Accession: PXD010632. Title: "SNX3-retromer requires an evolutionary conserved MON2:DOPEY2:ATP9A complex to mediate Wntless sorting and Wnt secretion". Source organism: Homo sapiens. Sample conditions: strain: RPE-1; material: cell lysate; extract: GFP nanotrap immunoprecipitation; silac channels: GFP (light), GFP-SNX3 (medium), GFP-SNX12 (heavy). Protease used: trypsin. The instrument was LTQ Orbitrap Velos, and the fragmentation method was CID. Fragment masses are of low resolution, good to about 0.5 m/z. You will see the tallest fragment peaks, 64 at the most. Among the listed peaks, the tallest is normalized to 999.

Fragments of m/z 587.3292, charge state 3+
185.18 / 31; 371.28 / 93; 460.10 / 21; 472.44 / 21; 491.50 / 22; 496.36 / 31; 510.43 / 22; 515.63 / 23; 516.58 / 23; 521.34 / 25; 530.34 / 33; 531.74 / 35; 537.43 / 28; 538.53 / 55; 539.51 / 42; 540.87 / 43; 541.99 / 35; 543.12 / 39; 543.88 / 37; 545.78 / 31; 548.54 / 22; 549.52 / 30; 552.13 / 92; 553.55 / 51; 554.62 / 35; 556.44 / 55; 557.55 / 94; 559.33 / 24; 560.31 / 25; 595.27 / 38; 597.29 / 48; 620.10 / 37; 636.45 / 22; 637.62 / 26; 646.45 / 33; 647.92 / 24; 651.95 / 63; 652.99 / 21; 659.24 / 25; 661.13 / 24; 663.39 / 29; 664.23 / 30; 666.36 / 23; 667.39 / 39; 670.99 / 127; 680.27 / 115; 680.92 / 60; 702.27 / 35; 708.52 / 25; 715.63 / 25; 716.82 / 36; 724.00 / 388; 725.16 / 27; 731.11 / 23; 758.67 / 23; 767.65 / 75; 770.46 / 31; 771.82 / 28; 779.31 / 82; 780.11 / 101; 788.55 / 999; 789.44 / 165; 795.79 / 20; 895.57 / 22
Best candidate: AIESGILDR[Label:13C(6)15N(4)]DLANNLK[Label:13C(6)15N(2)] - very strong
Modifications: a heavy SILAC label on R9 and a heavy SILAC label on K16
Chemical formula: C62[13C]12H128N16[15N]6O26
Calculated mass: 1758.9595 Da
Precursor mass error: +3.6 ppm
Bonds covered: 3 of 15
From protein: Microtubule-actin cross-linking factor 1, isoforms 1/2/3/4/5 (MACF1, Q9UPN3)
Species: Homo sapiens
Observed mass: 1758.966 Da
Residues the ladder does not order: A1-I2, S4-A12, N13-K16
Ions assigned: 185.18 [b2]; 496.36 [y4]; 680.27 [y6 or y12^2+]; 724.00 [y13^2+]; 779.31 [y14-18^2+]; 788.55 [y14^2+]